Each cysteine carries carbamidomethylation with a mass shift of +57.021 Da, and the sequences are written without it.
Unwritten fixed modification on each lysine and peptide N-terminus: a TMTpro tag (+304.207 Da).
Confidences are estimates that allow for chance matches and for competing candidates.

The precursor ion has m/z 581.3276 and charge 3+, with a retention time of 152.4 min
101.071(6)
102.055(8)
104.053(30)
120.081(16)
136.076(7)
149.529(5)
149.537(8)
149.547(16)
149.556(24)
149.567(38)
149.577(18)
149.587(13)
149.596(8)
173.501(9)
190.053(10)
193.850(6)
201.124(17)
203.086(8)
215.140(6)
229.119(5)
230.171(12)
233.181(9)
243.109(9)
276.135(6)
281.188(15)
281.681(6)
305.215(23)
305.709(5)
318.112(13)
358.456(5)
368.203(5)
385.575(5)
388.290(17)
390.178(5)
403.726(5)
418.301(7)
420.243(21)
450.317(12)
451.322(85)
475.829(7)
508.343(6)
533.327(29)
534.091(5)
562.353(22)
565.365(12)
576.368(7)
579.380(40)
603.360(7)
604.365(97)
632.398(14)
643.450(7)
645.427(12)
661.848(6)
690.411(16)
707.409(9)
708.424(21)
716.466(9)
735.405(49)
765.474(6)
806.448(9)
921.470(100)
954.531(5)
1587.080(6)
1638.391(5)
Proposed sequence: DLAMADLEQK
Match confidence: firm
Modifications: only the fixed ones; Calculated mass: 1740.9577 Da; Explained intensity: 60%; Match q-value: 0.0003; Neutral mass: 1740.961 Da; Order not fixed by the main ion series: none
Peak identities: 101.071 imm Q | 102.055 imm E | 104.053 imm M | 201.124 internal-DL-CO | 203.086 internal-AM | 229.119 internal-DL | 281.681 y2-NH3++ | 305.215 intact tag | 318.112 internal-MAD | 420.243 b1 | 451.322 y1 | 533.327 b2 | 562.353 y2-NH3 | 576.368 a3 | 579.380 y2 | 604.365 b3 | 690.411 y3-H2O | 707.409 a4 | 708.424 y3 | 735.405 b4 | 806.448 b5 | 921.470 b6

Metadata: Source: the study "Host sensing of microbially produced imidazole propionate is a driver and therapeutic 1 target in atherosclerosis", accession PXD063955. The analysed material came from Mus musculus. The enzyme used for digestion was trypsin. These are HCD spectra acquired on Orbitrap Fusion.